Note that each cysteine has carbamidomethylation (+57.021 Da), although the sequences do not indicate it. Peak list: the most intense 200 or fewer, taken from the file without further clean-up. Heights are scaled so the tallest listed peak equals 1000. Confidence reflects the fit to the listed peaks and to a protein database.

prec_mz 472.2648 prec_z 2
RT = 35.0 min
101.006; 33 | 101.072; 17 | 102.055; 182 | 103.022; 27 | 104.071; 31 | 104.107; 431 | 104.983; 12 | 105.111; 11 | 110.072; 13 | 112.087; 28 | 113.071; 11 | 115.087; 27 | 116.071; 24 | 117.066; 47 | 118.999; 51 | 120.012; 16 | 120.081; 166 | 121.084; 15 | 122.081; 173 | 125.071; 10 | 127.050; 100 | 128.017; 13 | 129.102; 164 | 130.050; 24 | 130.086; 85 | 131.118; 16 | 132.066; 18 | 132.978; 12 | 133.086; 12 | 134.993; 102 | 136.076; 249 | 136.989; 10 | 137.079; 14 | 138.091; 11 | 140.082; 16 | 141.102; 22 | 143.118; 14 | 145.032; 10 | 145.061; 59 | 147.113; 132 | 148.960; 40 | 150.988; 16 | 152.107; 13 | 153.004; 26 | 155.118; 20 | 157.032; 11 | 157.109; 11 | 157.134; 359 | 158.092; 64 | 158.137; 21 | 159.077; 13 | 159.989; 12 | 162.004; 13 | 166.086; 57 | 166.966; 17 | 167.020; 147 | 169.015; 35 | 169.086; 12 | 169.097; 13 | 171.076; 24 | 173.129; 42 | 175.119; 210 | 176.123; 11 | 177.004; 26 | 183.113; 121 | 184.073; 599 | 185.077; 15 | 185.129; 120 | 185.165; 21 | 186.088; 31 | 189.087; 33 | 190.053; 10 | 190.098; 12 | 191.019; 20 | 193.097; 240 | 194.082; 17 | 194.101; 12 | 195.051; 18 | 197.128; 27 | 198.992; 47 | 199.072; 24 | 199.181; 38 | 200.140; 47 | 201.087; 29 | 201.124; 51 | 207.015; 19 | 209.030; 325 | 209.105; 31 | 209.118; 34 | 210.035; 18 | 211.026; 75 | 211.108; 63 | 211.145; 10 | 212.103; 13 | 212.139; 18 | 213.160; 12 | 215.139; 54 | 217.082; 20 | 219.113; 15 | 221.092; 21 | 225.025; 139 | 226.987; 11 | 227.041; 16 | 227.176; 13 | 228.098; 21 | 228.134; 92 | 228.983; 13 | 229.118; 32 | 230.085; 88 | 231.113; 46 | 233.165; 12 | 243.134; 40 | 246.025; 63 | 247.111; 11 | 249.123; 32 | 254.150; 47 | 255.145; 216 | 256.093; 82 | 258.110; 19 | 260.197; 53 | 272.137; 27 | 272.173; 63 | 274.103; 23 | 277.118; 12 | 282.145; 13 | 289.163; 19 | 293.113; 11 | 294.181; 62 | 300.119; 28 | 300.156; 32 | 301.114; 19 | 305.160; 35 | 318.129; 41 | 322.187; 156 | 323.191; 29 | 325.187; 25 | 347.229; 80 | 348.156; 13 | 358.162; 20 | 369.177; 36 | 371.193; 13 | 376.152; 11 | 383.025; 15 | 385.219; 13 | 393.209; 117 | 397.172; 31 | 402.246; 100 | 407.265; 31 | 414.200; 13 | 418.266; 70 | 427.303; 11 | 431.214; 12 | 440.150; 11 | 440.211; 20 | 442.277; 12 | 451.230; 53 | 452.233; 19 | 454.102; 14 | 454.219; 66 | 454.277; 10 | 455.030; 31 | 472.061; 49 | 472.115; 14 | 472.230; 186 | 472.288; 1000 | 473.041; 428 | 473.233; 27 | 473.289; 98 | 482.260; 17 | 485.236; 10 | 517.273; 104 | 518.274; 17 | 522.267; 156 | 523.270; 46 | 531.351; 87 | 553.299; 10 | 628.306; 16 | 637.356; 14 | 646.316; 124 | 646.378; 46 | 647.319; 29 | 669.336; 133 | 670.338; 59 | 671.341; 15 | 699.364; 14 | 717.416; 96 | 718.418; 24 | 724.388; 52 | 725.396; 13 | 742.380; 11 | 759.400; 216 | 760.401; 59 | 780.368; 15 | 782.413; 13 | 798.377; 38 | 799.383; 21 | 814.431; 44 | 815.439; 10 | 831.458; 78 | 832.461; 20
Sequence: AILEDLNR
Confidence in the match: confident
Lower-ranked matches: nothing close
Formula: C40H70N12O14 | Monoisotopic mass: 942.5134 Da | Matched intensity: 15%
Peak annotations:
175.119 y1
289.163 y2
402.246 y3
517.273 y4
646.316 y5
759.400 y6
185.129 b2
157.109 y1-H2O
158.092 y1-NH3
272.137 y2-NH3
385.219 y3-NH3
628.306 y5-H2O
742.380 y6-NH3
637.356 b6-H2O
157.134 a2
102.055 imm(E)
112.087 imm(R-NH3)
158.137 a2 isotope
176.123 y1 isotope
518.274 y4 isotope
647.319 y5 isotope
760.401 y6 isotope
Likely co-fragmented peptide: LNADLASLK, charge 2, m/z 472.77; its peaks: y1 147.113, b2 228.134, y2 260.197, y3 347.229, b4 414.200, y4 418.266, y5 531.351, y6 646.378, y7 717.416, y8 831.458

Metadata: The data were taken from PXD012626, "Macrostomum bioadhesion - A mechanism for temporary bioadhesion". The analysed material came from Macrostomum lignano. Conditions of this sample: strain: DV1. Proteins were cut into peptides with trypsin. Spectra were acquired by HCD fragmentation; the instrument was Q Exactive.